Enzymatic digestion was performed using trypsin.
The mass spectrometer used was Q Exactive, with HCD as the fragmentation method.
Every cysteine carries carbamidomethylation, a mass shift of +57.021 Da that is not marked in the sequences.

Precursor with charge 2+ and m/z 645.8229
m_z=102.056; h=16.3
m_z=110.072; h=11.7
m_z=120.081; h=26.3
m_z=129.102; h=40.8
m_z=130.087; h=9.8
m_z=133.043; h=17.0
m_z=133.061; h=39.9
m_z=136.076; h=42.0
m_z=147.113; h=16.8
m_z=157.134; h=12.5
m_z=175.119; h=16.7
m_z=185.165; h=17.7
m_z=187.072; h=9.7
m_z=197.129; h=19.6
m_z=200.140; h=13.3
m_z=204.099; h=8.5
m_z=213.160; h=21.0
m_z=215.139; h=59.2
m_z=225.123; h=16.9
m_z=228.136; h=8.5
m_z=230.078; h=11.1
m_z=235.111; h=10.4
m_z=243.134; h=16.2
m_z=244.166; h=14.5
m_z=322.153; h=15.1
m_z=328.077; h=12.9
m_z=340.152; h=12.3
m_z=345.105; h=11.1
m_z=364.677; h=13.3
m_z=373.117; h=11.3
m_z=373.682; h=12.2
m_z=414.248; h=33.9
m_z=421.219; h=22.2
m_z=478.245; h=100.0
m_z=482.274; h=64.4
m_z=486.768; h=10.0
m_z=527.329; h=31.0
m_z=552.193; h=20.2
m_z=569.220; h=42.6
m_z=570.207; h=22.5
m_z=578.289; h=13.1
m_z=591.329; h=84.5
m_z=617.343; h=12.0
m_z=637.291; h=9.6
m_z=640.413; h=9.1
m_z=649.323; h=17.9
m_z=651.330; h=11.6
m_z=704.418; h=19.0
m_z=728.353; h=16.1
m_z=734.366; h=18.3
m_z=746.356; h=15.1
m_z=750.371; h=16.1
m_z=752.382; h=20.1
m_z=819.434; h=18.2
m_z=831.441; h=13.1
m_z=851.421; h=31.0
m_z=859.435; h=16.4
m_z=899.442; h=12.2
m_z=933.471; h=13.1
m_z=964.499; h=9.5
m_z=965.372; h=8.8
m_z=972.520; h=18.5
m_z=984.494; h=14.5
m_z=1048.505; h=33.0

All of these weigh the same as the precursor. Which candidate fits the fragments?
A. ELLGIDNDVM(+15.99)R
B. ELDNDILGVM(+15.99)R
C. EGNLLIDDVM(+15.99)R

(B)
Matched b and y ion counts: 5 for A, 10 for B and 4 for C.

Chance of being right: 0.99
Explained peaks: 102.056 a1; 175.119 y1; 215.139 a2; 225.123 b2-H2O; 243.134 b2; 322.153 y2; 340.152 b3-H2O; 345.105 internal DND; 414.248 y4-CH4SO; 421.219 y3; 478.245 y4; 527.329 y5-CH4SO; 569.220 b5-H2O; 570.207 b5-NH3; 591.329 y5; 640.413 y6-CH4SO; 704.418 y6; 819.434 y7; 933.471 y8; 1048.505 y9